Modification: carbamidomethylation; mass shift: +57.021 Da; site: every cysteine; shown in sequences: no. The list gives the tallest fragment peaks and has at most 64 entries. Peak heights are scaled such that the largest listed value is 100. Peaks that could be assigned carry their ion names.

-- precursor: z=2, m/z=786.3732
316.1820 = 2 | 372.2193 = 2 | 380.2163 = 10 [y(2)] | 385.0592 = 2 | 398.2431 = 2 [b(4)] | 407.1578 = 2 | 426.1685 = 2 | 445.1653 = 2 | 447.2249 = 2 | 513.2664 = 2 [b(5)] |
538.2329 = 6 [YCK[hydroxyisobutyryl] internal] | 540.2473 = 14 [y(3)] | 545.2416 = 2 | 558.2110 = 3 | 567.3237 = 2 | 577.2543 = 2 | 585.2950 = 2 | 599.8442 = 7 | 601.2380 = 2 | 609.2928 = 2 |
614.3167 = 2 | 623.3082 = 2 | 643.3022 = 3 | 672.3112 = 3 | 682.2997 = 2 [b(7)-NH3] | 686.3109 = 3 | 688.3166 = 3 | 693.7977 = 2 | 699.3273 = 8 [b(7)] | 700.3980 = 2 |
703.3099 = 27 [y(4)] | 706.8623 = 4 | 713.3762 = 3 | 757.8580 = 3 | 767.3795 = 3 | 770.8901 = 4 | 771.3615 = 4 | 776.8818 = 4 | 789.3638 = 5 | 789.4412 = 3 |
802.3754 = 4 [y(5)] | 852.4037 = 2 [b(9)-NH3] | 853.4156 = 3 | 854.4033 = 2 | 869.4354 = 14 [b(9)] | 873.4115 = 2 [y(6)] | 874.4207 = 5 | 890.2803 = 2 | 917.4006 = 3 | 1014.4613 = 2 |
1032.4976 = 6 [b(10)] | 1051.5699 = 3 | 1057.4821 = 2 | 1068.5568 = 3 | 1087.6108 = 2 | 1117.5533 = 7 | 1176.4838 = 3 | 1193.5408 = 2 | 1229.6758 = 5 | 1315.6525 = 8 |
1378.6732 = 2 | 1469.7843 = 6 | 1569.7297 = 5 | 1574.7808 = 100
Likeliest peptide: LVNADGEAVYCK[hydroxyisobutyryl]F, strong
Calculated mass: 1570.7337 Da | Error: -1.2 ppm | Matched intensity: 29% | Cleavages seen: 7 of 12 | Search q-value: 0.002 | From protein: Catalase (Cat, P24270) | Location: 222-234 | Stretches of unproven order: L1-A4, G6-E7, K12-F13

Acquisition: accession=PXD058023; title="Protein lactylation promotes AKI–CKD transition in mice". organism=Mus musculus. Conditions of this sample: material: kidney. The proteins had been digested by trypsin. MS instrument: timsTOF Pro. These are deconvoluted peaks, so an ion of higher charge, the precursor included, can appear at its 1+ m/z.